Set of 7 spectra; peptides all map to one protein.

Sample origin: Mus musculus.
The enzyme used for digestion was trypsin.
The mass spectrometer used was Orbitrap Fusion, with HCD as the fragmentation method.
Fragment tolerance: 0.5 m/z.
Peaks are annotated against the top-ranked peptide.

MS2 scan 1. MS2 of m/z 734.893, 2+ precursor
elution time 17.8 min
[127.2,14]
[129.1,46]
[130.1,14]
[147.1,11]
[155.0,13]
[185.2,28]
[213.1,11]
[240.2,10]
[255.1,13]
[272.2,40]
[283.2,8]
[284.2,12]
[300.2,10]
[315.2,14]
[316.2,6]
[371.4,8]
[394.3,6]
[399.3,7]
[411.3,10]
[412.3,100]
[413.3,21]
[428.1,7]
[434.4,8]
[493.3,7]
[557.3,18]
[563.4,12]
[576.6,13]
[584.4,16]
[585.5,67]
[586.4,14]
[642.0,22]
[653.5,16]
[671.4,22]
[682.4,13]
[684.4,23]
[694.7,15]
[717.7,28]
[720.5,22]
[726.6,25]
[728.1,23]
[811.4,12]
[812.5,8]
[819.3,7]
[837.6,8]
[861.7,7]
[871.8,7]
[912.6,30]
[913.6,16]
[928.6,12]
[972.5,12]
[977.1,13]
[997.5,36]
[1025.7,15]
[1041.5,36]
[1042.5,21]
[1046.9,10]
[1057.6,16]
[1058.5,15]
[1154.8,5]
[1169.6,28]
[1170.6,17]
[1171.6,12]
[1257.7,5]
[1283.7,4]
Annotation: 129.1 (y1-H2O) | 147.1 (y1) | 272.2 (a2) | 300.2 (b2) | 315.2 (y3) | 394.3 (y4-H2O) | 411.3 (b3-NH3) | 412.3 (y4) | 413.3 (y4 13C) | 428.1 (b3) | 493.3 (y5-H2O) | 557.3 (b4) | 585.5 (y11^2) | 642.0 (y12^2) | 682.4 (y7) | 811.4 (y8) | 812.5 (y8 13C) | 912.6 (y9) | 913.6 (y9 13C) | 1041.5 (y10) | 1042.5 (y10 13C) | 1057.6 (b9) | 1154.8 (b10) | 1169.6 (y11) | 1170.6 (y11 13C)
Proposed peptide: WLKETEGNVPPAK (99%)

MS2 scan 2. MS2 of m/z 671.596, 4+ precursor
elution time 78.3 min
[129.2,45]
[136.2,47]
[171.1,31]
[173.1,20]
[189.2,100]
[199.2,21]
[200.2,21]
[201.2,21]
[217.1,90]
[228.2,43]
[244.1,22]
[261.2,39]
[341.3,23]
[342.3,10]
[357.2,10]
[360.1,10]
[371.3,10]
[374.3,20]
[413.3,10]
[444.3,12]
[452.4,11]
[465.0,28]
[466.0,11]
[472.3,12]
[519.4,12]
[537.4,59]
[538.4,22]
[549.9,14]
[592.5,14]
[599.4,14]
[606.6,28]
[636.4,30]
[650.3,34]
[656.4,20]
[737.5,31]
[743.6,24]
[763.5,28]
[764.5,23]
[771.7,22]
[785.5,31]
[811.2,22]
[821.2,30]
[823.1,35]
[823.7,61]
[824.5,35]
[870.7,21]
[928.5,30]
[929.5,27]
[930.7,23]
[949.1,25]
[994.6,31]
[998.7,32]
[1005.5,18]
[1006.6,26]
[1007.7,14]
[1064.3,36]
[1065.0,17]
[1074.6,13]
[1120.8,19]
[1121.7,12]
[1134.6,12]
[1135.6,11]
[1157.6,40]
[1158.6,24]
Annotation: 129.2 (y1-H2O) | 136.2 (imm Y) | 189.2 (a2) | 199.2 (b2-H2O) | 217.1 (b2) | 244.1 (y2-NH3) | 261.2 (y2) | 357.2 (y3-NH3) | 374.3 (y3) | 444.3 (b4) | 519.4 (y4-H2O) | 537.4 (y4) | 538.4 (y4 13C) | 636.4 (y5) | 737.5 (y6) | 785.5 (y20^3) | 824.5 (y7) | 949.1 (y16^2) | 994.6 (y9) | 998.7 (y17^2) | 1064.3 (y18^2) | 1065.0 (b19-H2O^2) | 1120.8 (y19^2) | 1157.6 (y10) | 1158.6 (y10 13C)
Proposed peptide: SELNLMVEKMDHVYGLSTVYLNK (90%)

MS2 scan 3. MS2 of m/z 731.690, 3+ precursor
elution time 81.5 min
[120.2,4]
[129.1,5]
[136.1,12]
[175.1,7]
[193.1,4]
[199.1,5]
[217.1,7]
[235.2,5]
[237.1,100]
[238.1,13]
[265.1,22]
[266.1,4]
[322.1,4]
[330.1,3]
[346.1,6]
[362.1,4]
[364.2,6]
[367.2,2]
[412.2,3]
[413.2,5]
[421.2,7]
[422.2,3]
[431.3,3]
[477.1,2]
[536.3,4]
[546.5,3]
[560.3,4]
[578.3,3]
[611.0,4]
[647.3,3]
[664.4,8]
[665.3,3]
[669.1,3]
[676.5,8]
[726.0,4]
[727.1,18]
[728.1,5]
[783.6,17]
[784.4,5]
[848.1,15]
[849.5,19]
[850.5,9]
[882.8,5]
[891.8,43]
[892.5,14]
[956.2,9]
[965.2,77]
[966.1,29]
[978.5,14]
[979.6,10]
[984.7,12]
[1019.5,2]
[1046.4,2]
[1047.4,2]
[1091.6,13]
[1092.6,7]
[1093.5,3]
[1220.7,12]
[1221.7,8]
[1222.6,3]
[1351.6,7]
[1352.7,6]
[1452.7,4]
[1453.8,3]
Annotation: 120.2 (imm F) | 136.1 (imm Y) | 175.1 (y1) | 237.1 (a2) | 265.1 (b2) | 322.1 (y2) | 412.2 (b3) | 421.2 (y3) | 422.2 (y3 13C) | 536.3 (y4) | 546.5 (y9^2) | 611.0 (y10^2) | 647.3 (y5-NH3) | 664.4 (y5) | 665.3 (y5 13C) | 676.5 (y11^2) | 727.1 (y12^2) | 783.6 (y13^2) | 848.1 (y14^2) | 849.5 (y7) | 850.5 (y7 13C) | 891.8 (y15^2) | 956.2 (y16-H2O^2) | 965.2 (y16^2) | 978.5 (y8) | 979.6 (y8 13C) | 1091.6 (y9) | 1092.6 (y9 13C) | 1220.7 (y10) | 1221.7 (y10 13C) | 1351.6 (y11) | 1352.7 (y11 13C) | 1452.7 (y12) | 1453.8 (y12 13C)
Proposed peptide: TYFSELTMELEGKQDVFR (99%)

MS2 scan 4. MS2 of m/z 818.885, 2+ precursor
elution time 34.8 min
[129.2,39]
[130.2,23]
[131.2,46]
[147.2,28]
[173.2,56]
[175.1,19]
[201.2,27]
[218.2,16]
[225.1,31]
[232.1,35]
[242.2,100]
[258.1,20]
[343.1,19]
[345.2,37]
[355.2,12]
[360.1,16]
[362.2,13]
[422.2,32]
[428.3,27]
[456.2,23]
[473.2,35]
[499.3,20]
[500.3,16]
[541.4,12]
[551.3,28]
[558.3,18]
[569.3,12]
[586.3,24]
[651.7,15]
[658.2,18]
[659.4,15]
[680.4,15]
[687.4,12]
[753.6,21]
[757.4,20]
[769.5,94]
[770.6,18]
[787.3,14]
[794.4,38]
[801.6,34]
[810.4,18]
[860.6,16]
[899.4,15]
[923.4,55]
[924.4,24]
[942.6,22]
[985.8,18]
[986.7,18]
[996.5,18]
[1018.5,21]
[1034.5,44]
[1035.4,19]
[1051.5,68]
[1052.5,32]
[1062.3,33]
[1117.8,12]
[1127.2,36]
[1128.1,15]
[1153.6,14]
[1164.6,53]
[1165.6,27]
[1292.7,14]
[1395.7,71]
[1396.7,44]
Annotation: 129.2 (y1-H2O) | 147.2 (y1) | 225.1 (b2-NH3) | 242.2 (b2) | 258.1 (y2-NH3) | 345.2 (b3) | 422.2 (y3) | 456.2 (b4-NH3) | 473.2 (b4) | 551.3 (y4) | 558.3 (a5) | 569.3 (b5-NH3) | 586.3 (b5) | 680.4 (y5) | 794.4 (y6) | 923.4 (y7) | 924.4 (y7 13C) | 1034.5 (y8-NH3) | 1035.4 (y8-NH3 13C) | 1051.5 (y8) | 1052.5 (y8 13C) | 1164.6 (y9) | 1165.6 (y9 13C) | 1292.7 (y10) | 1395.7 (y11) | 1396.7 (y11 13C)
Proposed peptide: LQCQLQENEEFQK (99%)

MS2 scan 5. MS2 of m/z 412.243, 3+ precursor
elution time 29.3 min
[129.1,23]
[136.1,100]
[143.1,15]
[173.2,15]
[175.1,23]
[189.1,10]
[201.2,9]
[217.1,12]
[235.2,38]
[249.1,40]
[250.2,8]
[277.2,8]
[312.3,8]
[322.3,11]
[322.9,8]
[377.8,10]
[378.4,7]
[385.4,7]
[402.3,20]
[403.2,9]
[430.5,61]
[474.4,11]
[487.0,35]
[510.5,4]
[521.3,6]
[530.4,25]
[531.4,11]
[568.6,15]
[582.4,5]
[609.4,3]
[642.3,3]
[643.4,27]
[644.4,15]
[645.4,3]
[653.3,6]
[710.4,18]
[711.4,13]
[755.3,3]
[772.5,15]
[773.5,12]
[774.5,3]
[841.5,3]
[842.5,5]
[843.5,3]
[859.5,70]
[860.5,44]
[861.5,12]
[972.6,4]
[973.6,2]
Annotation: 136.1 (imm Y) | 175.1 (y1) | 235.2 (a2) | 322.3 (y5^2) | 377.8 (y6-H2O^2) | 402.3 (y3) | 430.5 (y7^2) | 474.4 (b8^2) | 487.0 (y8^2) | 530.4 (y4) | 531.4 (y4 13C) | 568.6 (y9^2) | 643.4 (y5) | 772.5 (y6) | 841.5 (y7-H2O) | 842.5 (y7-NH3) | 859.5 (y7) | 860.5 (y7 13C) | 972.6 (y8) | 973.6 (y8 13C)
Proposed peptide: VYISELKNIR (99%)

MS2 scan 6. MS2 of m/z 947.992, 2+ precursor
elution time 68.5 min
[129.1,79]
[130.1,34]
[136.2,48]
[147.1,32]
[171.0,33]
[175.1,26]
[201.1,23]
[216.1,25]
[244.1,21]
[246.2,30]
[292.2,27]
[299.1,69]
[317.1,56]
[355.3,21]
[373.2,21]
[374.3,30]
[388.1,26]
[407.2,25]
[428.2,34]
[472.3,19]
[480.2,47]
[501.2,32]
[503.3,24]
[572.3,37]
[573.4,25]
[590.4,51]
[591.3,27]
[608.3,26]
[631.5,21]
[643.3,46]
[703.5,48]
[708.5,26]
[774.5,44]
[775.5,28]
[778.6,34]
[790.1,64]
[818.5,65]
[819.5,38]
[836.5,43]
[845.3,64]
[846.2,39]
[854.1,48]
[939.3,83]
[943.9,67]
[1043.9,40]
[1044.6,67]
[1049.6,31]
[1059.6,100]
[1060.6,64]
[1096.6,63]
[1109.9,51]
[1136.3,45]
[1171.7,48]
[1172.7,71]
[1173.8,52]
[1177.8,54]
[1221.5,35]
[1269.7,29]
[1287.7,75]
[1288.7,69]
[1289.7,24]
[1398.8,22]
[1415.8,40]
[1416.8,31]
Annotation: 129.1 (y1-H2O) | 136.2 (imm Y) | 147.1 (y1) | 171.0 (b2-H2O) | 246.2 (y2) | 299.1 (b3-H2O) | 317.1 (b3) | 374.3 (y3) | 480.2 (b4) | 503.3 (y4) | 590.4 (y5) | 608.3 (b5) | 703.5 (y6) | 708.5 (y12^2) | 790.1 (y13^2) | 818.5 (y7) | 819.5 (y7 13C) | 836.5 (b7) | 854.1 (y14^2) | 939.3 (precursor-H2O^2) | 1059.6 (y9) | 1060.6 (y9 13C) | 1172.7 (y10) | 1173.8 (y10 13C) | 1269.7 (y11-H2O) | 1287.7 (y11) | 1288.7 (y11 13C) | 1398.8 (y12-NH3) | 1415.8 (y12) | 1416.8 (y12 13C)
Proposed peptide: STQYQDLLQDLSEKVK (99%)

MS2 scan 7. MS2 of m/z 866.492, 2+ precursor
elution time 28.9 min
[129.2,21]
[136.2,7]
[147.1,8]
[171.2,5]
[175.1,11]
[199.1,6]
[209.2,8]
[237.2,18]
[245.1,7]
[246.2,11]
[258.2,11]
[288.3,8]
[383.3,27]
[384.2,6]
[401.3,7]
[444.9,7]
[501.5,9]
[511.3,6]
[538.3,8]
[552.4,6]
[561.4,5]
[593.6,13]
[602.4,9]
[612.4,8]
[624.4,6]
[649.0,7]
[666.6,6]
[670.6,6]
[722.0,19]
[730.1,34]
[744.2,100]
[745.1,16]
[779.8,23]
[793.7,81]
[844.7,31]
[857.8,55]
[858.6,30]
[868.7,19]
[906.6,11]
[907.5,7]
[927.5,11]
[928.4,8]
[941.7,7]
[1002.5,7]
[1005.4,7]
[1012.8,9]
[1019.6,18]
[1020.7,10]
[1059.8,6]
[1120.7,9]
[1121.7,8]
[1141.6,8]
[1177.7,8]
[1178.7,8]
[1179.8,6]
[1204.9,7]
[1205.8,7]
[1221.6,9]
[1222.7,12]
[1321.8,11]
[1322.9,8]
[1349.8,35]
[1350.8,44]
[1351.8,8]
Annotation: 129.2 (y1-H2O) | 136.2 (imm Y) | 147.1 (y1) | 246.2 (y2) | 258.2 (b2) | 383.3 (y3) | 384.2 (y3 13C) | 511.3 (y4) | 612.4 (y5) | 744.2 (b13^2) | 793.7 (b14^2) | 857.8 (precursor-H2O^2) | 906.6 (b8) | 907.5 (b8 13C) | 927.5 (y8) | 928.4 (y8 13C) | 1019.6 (b9) | 1020.7 (b9 13C) | 1120.7 (b10) | 1221.6 (b11) | 1349.8 (b12)
Proposed peptide: TRYTALVTLTTQHVK (99%)

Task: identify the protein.
Microtubule-actin cross-linking factor 1, isoforms 1/2/3/4 (Macf1, Q9QXZ0).